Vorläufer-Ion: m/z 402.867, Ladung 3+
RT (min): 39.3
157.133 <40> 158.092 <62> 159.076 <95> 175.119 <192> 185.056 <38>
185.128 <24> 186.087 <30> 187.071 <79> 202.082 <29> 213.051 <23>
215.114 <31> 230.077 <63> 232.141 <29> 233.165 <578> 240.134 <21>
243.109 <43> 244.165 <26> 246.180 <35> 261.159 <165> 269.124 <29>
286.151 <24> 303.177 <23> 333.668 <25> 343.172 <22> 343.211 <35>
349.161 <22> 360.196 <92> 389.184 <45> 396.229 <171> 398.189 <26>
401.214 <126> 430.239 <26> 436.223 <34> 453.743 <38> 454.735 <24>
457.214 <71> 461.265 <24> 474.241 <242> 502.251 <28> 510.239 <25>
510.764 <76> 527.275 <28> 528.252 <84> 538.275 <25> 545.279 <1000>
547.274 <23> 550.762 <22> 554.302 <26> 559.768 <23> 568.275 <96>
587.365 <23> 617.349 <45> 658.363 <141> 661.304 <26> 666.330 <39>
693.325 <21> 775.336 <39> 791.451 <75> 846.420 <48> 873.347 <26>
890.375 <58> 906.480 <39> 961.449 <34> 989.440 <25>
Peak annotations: 159.08 a2, 187.07 b2, 246.18 y2, 396.23 y7²⁺, 453.74 y8²⁺, 502.25 y9-NH3²⁺, 510.76 y9²⁺, 559.77 y10-NH3²⁺, 568.28 y10²⁺, 587.37 y5, 791.45 y7, 906.48 y8
Rank 1: ADNDGFRANVK (99%)
Mods: none; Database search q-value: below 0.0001; Source protein: BNR/Asp-box repeat domain protein (SPO2210, Q5LRB9); Position in protein: 619-629

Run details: Species in the dataset: Alteromonas macleodii and Ruegeria pomeroyi DSS-3. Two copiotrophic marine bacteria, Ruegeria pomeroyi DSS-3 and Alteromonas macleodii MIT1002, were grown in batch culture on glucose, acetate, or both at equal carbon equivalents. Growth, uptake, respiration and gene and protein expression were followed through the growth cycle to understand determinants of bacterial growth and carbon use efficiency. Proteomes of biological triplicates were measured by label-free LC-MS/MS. Experimental condition: strain: DSS-3; material: cells; medium: acetate. Proteins were subjected to digestion with trypsin. Note that the instrument was Orbitrap Fusion.